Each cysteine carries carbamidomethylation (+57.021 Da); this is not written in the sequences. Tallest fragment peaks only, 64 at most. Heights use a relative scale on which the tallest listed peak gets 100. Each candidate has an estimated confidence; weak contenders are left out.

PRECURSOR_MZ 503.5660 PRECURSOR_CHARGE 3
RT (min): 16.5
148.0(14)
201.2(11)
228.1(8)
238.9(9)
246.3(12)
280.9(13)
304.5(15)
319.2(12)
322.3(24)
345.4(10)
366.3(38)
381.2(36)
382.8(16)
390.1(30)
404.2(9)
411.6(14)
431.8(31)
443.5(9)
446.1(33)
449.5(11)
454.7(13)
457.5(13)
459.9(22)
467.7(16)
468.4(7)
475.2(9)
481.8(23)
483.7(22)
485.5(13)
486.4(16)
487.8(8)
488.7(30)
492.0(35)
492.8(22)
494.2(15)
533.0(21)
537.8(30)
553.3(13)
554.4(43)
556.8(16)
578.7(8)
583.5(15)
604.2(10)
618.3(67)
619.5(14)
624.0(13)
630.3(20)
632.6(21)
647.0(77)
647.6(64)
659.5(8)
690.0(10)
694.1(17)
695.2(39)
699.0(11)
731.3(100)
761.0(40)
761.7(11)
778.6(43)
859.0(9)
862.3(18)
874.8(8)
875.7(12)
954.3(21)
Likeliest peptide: LSQM(+15.99)AAIMNENDR
Probability correct: 99%
PTMs: oxidation on M4
Formula: C59H101N19O23S2
Monoisotopic mass: 1507.6759 Da
Error: +0.2 ppm
Explained intensity: 38%
Bond coverage: 7 of 12
Fragment annotation:
b2+: 201.2
b7++: 366.3
y6++: 390.1
y3+: 404.2
b8++: 431.8
y7++: 446.1
y8++: 481.8
b9++: 488.7
y4+: 533.0
b10++: 553.3
b6+: 618.3
b6+ isotope: 619.5
y5-NH3+: 630.3
y5+: 647.0
b7+: 731.3
b8+: 862.3

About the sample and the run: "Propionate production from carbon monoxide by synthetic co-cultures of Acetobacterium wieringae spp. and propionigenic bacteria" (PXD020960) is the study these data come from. Species in the dataset: Acetobacterium wieringae and Anaerotignum neopropionicum DSM 3847. Experimental condition: strain: Acetobacterium wieringae strain JM + Anaerotignum neopropionicum DSM 3847; material: cell pellet; treatment: carbon monoxide with 20 mM acetate; medium: basal medium with 1 mM formate, 0.1 g/L yeast extract, 20 mM acetate, CO/N2/CO2 (50:30:20) headspace; time: day 4; extract: SDS lysate, in-gel trypsin digest; fraction: gel slice 2. Protein cleavage by trypsin. Acquired on LTQ Orbitrap with CID. Low-resolution MS/MS; allow 0.5 m/z on fragment masses.